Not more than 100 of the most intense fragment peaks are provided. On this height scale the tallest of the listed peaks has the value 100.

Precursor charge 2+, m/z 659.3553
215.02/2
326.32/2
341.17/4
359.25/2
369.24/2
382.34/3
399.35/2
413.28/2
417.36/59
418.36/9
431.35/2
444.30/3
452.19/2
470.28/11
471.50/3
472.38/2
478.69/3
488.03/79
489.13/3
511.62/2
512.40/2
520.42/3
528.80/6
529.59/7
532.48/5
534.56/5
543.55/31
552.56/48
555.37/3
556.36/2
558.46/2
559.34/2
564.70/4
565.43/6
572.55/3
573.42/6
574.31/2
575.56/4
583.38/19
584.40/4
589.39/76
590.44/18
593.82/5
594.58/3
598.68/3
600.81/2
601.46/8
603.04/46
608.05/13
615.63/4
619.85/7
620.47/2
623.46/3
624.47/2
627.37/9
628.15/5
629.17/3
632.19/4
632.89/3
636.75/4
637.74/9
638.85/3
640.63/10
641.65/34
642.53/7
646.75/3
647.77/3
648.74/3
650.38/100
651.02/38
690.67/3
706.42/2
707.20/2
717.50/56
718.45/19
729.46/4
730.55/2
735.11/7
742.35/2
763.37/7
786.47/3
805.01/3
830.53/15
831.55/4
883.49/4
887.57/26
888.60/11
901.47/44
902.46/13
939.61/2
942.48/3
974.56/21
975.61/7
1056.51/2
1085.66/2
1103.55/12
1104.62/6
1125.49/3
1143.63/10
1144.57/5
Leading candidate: LTESGIKGDLER
Match confidence: 99%
Could also be: none
Mods: none; Bonds covered: 10 of 11; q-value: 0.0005; Residues whose order the peaks leave open: L10-E11
Ions assigned: y3-H2O = 399.35, b4-H2O = 413.28, y3 = 417.36, y3 M+1 = 418.36, b4 = 431.35, b5-H2O = 470.28, y9++ = 488.03, y10++ = 552.56, a6 = 573.42, b6-H2O = 583.38, b6-H2O M+1 = 584.40, y5 = 589.39, y5 M+1 = 590.44, b6 = 601.46, y11++ = 603.04, precursor-H2O++ = 650.38, y6 = 717.50, y6 M+1 = 718.45, b7 = 729.46, b7 M+1 = 730.55, b8 = 786.47, y7 = 830.53, y7 M+1 = 831.55, b9-H2O = 883.49, y8 = 887.57, y8 M+1 = 888.60, b9 = 901.47, b9 M+1 = 902.46, y9 = 974.56, y9 M+1 = 975.61, y10-H2O = 1085.66, y10 = 1103.55, y10 M+1 = 1104.62, b11 = 1143.63, b11 M+1 = 1144.57

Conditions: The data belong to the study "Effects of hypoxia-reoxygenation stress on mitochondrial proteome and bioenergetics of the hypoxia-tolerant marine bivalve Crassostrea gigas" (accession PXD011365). The biological material was derived from Magallana gigas. Experimental condition: material: gill mitochondria. Digest: trypsin. Fragmentation | CID. Fragment m/z values are accurate only to about 0.5.